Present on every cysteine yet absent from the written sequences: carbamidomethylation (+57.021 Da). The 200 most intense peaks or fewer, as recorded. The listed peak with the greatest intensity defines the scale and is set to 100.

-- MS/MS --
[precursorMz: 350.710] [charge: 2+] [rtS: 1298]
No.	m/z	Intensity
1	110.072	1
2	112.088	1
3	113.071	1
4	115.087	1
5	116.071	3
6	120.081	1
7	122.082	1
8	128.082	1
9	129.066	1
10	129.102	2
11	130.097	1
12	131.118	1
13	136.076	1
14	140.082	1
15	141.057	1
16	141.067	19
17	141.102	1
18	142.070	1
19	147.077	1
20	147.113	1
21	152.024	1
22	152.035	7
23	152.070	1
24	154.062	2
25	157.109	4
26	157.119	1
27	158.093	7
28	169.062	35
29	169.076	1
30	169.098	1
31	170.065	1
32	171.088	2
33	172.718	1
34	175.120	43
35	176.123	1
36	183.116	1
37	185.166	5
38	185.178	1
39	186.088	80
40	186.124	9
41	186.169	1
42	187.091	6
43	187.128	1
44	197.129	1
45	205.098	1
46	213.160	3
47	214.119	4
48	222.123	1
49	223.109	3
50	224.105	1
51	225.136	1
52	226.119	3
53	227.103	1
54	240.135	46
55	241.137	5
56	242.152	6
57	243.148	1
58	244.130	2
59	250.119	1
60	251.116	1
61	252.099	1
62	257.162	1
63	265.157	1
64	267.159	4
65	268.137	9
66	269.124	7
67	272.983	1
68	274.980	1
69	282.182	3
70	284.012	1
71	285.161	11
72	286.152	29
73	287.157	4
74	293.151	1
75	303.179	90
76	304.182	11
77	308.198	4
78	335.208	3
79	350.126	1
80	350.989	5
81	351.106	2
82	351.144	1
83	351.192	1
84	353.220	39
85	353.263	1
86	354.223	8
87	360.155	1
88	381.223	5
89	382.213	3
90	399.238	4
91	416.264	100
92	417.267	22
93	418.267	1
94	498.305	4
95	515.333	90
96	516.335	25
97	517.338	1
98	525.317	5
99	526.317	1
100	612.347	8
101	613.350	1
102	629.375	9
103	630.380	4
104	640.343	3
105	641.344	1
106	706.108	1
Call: ANVIQR (99%)
Modifications: none
Elemental formula: C29H53N11O9
Calculated monoisotopic mass: 699.4028 Da
Backbone bonds with an ion: 5 of 5
From protein: ATP-dependent RNA helicase DHX30 (DHX30, Q7L2E3)
Observed mass: 699.405 Da
Fragment ions:
| m/z | ion |
|---|---|
| 112.088 | immonium R-NH3 |
| 157.109 | y1-H2O |
| 158.093 | a2 |
| 169.062 | b2-NH3 |
| 170.065 | b2-NH3 13C |
| 175.120 | y1 |
| 176.123 | y1 13C |
| 185.166 | int(VI-CO) |
| 186.088 | b2 |
| 186.124 | int(NV-CO) |
| 187.091 | b2 13C |
| 187.128 | int(NV-CO) 13C |
| 213.160 | int(VI) |
| 214.119 | int(NV) |
| 242.152 | int(IQ) |
| 257.162 | a3 |
| 286.152 | y2-NH3 |
| 287.157 | y2-NH3 13C |
| 303.179 | y2 |
| 304.182 | y2 13C |
| 399.238 | y3-NH3 |
| 416.264 | y3 |
| 417.267 | y3 13C |
| 418.267 | y3 13C2 |
| 498.305 | y4-NH3 |
| 515.333 | y4 |
| 516.335 | y4 13C |
| 517.338 | y4 13C2 |
| 612.347 | y5-NH3 |
| 613.350 | y5-NH3 13C |
| 629.375 | y5 |
| 630.380 | y5 13C |

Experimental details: Sample source (organism): Homo sapiens. The digesting enzyme was trypsin. Precursors were fragmented using HCD.